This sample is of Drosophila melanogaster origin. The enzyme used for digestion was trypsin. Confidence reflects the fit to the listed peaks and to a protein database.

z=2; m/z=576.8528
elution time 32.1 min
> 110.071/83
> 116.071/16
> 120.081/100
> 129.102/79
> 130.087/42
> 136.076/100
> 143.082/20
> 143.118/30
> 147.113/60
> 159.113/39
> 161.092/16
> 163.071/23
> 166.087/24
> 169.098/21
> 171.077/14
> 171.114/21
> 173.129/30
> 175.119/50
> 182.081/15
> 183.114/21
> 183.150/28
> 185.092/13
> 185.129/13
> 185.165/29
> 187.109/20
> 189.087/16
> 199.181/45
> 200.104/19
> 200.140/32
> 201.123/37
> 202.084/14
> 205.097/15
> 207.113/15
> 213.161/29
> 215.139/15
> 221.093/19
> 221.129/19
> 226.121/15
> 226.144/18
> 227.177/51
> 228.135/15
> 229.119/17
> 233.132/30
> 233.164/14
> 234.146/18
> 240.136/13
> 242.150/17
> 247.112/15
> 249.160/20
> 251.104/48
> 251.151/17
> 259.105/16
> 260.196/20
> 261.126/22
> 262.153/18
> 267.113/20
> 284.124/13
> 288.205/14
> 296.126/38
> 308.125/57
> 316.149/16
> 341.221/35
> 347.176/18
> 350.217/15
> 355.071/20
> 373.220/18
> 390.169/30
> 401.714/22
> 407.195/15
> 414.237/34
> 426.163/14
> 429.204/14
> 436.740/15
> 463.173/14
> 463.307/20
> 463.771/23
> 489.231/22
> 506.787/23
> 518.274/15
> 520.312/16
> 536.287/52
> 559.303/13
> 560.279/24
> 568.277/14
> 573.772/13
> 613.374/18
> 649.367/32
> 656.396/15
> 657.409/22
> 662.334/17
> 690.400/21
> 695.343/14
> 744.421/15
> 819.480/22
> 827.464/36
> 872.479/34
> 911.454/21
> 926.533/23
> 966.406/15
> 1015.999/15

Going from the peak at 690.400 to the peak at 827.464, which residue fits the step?
It works out to 137.064, which fits histidine (H) (residue mass 137.059).

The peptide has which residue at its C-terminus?
Lysine (K).

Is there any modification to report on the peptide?
Modifications to report: none.

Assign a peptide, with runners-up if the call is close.
ILVHLLETSK
Conf.: 99%

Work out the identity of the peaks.
H immonium	110.071
y1-H2O	129.102
y1-NH3	130.087
y1	147.113
a2	199.181
b2	227.177
y2	234.146
y7++	414.237
b4	463.307
y8++	463.771
y9++	520.312
y5-H2O	559.303
y6	690.400
y7	827.464
y8	926.533

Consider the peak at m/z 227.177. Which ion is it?
m/z 227.177 corresponds to b2, i.e. the first 2 residues (IL), charge 1+.

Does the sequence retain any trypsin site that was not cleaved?
Missed sites: 0.

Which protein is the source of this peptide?
V-type proton ATPase subunit H (VhaSFD, Q9V3J1), residues 372 to 381.